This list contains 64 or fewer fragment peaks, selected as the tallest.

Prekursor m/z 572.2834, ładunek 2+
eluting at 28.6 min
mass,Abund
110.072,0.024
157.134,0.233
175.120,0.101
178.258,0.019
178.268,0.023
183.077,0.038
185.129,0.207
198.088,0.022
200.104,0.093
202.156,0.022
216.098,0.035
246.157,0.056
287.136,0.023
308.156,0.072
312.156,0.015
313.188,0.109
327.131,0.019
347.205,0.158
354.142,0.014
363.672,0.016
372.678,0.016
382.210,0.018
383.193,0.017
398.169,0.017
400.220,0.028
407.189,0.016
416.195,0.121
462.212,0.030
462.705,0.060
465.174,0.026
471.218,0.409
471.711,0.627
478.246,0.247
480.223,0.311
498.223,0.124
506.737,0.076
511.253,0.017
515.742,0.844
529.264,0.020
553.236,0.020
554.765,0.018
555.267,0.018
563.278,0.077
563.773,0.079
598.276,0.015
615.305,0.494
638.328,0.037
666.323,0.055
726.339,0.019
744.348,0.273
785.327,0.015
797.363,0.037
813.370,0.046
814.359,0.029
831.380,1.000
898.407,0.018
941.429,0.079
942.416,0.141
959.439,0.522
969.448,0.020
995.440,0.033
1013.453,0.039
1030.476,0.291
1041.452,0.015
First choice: IAQSEHMTAR, 0.99
Modified residues: none
Monoisotopic mass: 1142.5502 Da
Matched intensity: 93%
Bond coverage: 9 of 9
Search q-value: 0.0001
From protein: NAD kinase (nadK, Q2K9N6)
Precursor neutral mass: 1142.552 Da
Residues whose order the peaks leave open: none
Peak identities: 110.07 (imm. H), 157.13 (a2), 175.12 (y1), 185.13 (b2), 198.09 (internal-QS-18), 200.10 (internal-AQ), 216.10 (internal-QS), 246.16 (y2), 287.14 (internal-AQS), 308.16 (y5^2+), 313.19 (b3), 347.21 (y3), 354.14 (internal-SEH), 363.67 (y6-18^2+), 372.68 (y6^2+), 382.21 (b4-18), 383.19 (b4-17), 400.22 (b4), 407.19 (y7-18^2+), 416.20 (y7^2+), 471.22 (y8-18^2+), 471.71 (y8-17^2+), 478.25 (y4), 480.22 (y8^2+), 506.74 (y9-18^2+), 511.25 (b5-18), 515.74 (y9^2+), 529.26 (b5), 563.28 (precursor-18^2+), 563.77 (precursor-17^2+), 598.28 (y5-17), 615.31 (y5), 638.33 (a6), 666.32 (b6), 726.34 (y6-18), 744.35 (y6), 797.36 (b7), 813.37 (y7-18), 814.36 (y7-17), 831.38 (y7), 898.41 (b8), 941.43 (y8-18), 942.42 (y8-17), 959.44 (y8), 969.45 (b9), 1013.45 (y9-17), 1030.48 (y9)

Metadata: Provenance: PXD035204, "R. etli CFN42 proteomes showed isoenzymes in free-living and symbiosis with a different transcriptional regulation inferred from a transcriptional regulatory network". This sample is of Rhizobium etli CFN 42 origin. The sample: strain: CFN42; material: free-living cells; setting: free-living culture; time: 6 h growth; medium: minimal medium with ammonium chloride and succinate. Digestion: trypsin. Acquisition: HCD on LTQ.